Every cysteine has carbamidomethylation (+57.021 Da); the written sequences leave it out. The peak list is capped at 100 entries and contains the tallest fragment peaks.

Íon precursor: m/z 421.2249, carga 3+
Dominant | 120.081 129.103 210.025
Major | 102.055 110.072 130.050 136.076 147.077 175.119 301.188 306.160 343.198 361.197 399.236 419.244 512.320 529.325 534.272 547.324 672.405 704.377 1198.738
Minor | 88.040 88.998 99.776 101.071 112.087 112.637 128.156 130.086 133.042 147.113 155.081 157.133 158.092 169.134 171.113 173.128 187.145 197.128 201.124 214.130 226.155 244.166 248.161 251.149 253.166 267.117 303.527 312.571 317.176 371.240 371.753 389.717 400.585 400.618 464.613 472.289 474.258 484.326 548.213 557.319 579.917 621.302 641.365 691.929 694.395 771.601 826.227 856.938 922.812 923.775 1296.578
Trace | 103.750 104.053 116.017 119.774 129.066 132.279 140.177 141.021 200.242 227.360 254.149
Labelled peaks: 175.119 = y1 +R, 306.160 = y2 +M, 419.244 = y3 +L, 534.272 = y4 +D, 621.302 = y5 +S, 399.236 = b3 +LRE, 512.320 = b4 +L, 641.365 = b5 +E, 158.092 = y1-NH3, 253.166 = b2-NH3, 371.240 = a3, 484.326 = a4, 88.040 = immonium D, 102.055 = immonium E, 104.053 = immonium M, 112.087 = immonium R-NH3
Candidate sequences: {"LRELESDLMR": 0.99}
Precursor error: +2.6 ppm
Backbone bonds with an ion: 7 of 9
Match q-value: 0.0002
Order not fixed by the main ion series: L1-E3

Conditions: The specimen is from Schistosoma mansoni. Sample conditions: material: esophageal fragment; time: adult, 45 days after mouse infection. Digestion enzyme: trypsin.